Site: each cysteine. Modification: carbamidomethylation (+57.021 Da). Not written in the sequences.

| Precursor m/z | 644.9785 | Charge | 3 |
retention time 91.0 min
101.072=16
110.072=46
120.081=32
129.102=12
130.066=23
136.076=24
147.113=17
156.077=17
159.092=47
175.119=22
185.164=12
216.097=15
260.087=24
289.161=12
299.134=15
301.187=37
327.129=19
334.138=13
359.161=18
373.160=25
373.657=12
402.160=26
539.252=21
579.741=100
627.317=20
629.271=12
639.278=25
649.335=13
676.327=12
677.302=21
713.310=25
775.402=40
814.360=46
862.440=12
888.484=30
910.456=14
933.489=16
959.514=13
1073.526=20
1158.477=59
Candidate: LNNHGIVNAWTSSNYDK
Chance of being right: 0.90
Other contenders: none in contention
Formula: C84H125N25O28 | Monoisotopic mass: 1931.9126 Da | Error: +0.6 ppm | Share of listed intensity explained: 28% | Source protein: Milk fat globule EGF and factor V/VIII domain containing (MFGE8, E1C0K5)
Annotated peaks: imm H = 110.072, y1-H2O = 129.102, imm Y = 136.076, y1 = 147.113, imm W = 159.092, y4 = 539.252, b6 = 649.335, y6 = 713.310, y7 = 814.360, b8 = 862.440, b9 = 933.489

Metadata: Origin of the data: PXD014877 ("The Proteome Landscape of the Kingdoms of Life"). Experimental condition: organism: Gallus gallus; fraction: high-pH fraction 7. Protein digestion was performed with trypsin. Instrument and fragmentation method: Q Exactive, HCD.